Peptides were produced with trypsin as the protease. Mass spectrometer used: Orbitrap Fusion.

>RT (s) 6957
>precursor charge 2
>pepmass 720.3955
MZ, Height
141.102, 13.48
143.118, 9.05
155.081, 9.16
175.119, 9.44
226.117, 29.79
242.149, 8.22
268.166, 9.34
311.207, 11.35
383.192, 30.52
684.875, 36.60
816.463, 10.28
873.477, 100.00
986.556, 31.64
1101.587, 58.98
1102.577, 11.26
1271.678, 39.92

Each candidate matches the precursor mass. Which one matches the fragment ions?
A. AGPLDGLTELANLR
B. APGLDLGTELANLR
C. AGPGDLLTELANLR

Answer: B, APGLDLGTELANLR. Matched b and y ions stand at 6 for A, 8 for B and 4 for C.

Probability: 99%
Fragment ions:
ion	m/z
a2	141.102
internal-PG	155.081
y1	175.119
b3	226.117
internal-PGL	268.166
internal-PGLD	383.192
y13^2	684.875
y7	816.463
y8	873.477
y9	986.556
y10	1101.587
y12	1271.678